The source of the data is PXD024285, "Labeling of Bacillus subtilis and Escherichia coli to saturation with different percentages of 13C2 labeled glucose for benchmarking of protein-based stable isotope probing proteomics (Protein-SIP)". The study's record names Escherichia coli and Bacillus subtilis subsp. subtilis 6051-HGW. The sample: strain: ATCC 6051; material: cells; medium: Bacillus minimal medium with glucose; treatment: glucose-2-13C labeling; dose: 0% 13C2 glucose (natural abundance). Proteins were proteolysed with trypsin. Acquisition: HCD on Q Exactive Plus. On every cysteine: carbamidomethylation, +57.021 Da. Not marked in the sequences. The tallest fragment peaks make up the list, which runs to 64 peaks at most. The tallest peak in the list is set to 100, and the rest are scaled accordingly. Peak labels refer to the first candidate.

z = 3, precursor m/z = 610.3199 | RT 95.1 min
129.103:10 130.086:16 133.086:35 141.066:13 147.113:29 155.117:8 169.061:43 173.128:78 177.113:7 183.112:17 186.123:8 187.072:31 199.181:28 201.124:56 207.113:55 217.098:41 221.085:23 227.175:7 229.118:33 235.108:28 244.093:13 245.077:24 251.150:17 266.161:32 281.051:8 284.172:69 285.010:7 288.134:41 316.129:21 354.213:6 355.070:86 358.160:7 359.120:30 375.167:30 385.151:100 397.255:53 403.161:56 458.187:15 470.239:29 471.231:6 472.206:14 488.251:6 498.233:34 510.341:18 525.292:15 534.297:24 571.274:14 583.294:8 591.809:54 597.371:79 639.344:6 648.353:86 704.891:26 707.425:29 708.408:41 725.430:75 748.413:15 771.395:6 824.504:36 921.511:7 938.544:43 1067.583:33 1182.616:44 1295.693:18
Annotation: 147.113 y1; 284.172 y2; 397.255 y3; 510.341 y4; 597.371 y5; 725.430 y6; 824.504 y7; 938.544 y8; 1067.583 y9; 534.297 y9^2; 1182.616 y10; 591.809 y10^2; 1295.693 y11; 648.353 y11^2; 704.891 y12^2; 748.413 y13^2; 187.072 b2; 129.103 y1-H2O; 130.086 y1-NH3; 266.161 y2-H2O; 707.425 y6-H2O; 708.408 y6-NH3; 354.213 y6-H2O^2; 921.511 y8-NH3; 525.292 y9-H2O^2; 583.294 y10-NH3^2; 639.344 y11-H2O^2; 169.061 b2-H2O; 316.129 b3-H2O; 403.161 b4-H2O; 173.128 internal SL-CO; 183.112 internal SL-H2O; 199.181 internal LL-CO; 201.124 internal SL; 207.113 internal FS-CO; 217.098 internal FS-H2O; 227.175 internal LL; 229.118 internal LD; 235.108 internal FS; 244.093 internal EN; 245.077 internal DE; 251.150 internal LH; 358.160 internal LDE; 359.120 internal DEN; 458.187 internal DENV; 472.206 internal LDEN
Sequences that fit:
1. EGFSLLDENVQSILHK (confident)
Monoisotopic mass: 1827.9367 Da
Species: Bacillus subtilis